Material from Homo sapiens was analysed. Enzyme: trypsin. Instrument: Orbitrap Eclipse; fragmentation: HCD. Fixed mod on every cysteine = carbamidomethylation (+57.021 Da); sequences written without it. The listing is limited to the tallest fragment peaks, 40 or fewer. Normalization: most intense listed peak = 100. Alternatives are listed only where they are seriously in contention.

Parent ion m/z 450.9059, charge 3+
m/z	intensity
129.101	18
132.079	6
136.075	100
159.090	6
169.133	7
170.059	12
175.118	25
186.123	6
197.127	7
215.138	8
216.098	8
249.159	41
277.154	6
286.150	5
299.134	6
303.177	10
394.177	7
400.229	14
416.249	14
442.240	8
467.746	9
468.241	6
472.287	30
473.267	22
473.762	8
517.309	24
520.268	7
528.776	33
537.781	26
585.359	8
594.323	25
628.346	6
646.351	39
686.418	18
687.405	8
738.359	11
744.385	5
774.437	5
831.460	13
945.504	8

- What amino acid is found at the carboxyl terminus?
  R = arginine.

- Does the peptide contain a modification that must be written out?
  The answer is no.

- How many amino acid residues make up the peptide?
  Residue count: 11.

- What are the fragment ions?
  136.075 → Imm-Y
249.159 → a2+
646.351 → y5+
528.776 → y9-H2O++
537.781 → y9++
175.118 → y1+
594.323 → y10++
517.309 → y4+
473.267 → y8++
831.460 → y7+
303.177 → y2+
945.504 → y8+
215.138 → int(TL)
197.127 → int(TL-H2O)
186.123 → int(GK)
277.154 → b2+
628.346 → y5-H2O+
774.437 → y6+
286.150 → y2-NH3+

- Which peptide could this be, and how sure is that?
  {"YLENGKETLQR": "99%"}

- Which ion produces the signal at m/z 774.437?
  Ion y6+ is the peak at m/z 774.437: the last 6 residues (KETLQR), charge 1+.

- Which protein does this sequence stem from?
  HLA class I histocompatibility antigen, A alpha chain (HLA-A, P04439), residues 195 to 205; number of other genes with the same peptide: 3.

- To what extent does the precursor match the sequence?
  Calc. m/z 450.9053, error +1.4 ppm.